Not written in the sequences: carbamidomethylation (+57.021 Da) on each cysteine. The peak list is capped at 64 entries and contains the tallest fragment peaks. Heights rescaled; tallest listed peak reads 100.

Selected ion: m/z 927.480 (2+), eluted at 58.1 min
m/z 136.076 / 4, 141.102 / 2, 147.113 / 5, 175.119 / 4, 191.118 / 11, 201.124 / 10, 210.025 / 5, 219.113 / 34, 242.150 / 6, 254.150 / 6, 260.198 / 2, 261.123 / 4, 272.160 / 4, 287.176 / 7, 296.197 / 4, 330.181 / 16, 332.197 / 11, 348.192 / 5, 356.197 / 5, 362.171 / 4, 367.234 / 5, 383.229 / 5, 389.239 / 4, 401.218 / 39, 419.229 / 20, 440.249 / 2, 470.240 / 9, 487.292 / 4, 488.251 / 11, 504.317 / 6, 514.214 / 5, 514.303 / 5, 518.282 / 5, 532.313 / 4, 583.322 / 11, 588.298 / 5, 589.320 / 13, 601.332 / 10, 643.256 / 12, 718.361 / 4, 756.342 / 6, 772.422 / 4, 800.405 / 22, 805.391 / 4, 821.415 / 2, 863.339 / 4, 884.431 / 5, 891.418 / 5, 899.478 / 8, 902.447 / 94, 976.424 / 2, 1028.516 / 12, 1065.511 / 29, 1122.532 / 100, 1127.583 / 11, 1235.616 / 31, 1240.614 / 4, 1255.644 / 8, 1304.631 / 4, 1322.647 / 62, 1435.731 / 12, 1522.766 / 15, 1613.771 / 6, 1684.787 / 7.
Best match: FALSLSLGYPSEAEELK
ID confidence: confident, 99%
Also possible: none
Mods: none | Intensity explained: 73% | Cleavages seen: 15 of 16 | Species: Synechocystis sp.
Identified fragments:
m/z 136.076 / 4 [imm. Y], 141.102 / 2 [?], 147.113 / 5 [y1], 175.119 / 4 [?], 191.118 / 11 [a2], 201.124 / 10 [internal-LS], 210.025 / 5 [?], 219.113 / 34 [b2], 242.150 / 6 [?], 254.150 / 6 [internal-ALS-18], 260.198 / 2 [y2], 261.123 / 4 [internal-YP], 272.160 / 4 [internal-ALS], 287.176 / 7 [?], 296.197 / 4 [?], 330.181 / 16 [?], 332.197 / 11 [b3], 348.192 / 5 [?], 356.197 / 5 [?], 362.171 / 4 [?], 367.234 / 5 [?], 383.229 / 5 [?], 389.239 / 4 [y3], 401.218 / 39 [b4-18], 419.229 / 20 [b4], 440.249 / 2 [?], 470.240 / 9 [?], 487.292 / 4 [?], 488.251 / 11 [?], 504.317 / 6 [a5], 514.214 / 5 [internal-PSEAE], 514.303 / 5 [b5-18], 518.282 / 5 [y4], 532.313 / 4 [b5], 583.322 / 11 [?], 588.298 / 5 [?], 589.320 / 13 [y5], 601.332 / 10 [b6-18], 643.256 / 12 [internal-PSEAEE], 718.361 / 4 [y6], 756.342 / 6 [?], 772.422 / 4 [?], 800.405 / 22 [?], 805.391 / 4 [y7], 821.415 / 2 [?], 863.339 / 4 [?], 884.431 / 5 [y8-18], 891.418 / 5 [?], 899.478 / 8 [?], 902.447 / 94 [y8], 976.424 / 2 [?], 1028.516 / 12 [?], 1065.511 / 29 [y9], 1122.532 / 100 [y10], 1127.583 / 11 [?], 1235.616 / 31 [y11], 1240.614 / 4 [?], 1255.644 / 8 [?], 1304.631 / 4 [y12-18], 1322.647 / 62 [y12], 1435.731 / 12 [y13], 1522.766 / 15 [y14], 1613.771 / 6 [?], 1684.787 / 7 [?].
Looks chimeric with: IQDGWQVEVPDNWLR [z=2] - y1 175.12, b2 242.15, y6 800.41, y7 899.48, y8 1028.52, y9 1127.58, y10 1255.64, y13 1613.77

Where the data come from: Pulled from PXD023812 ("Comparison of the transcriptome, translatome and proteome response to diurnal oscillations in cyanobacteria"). Organism of origin: Synechocystis sp. PCC 6803 substr. GT-I. Peptides were produced with trypsin as the protease. Instrument: Q Exactive HF, HCD.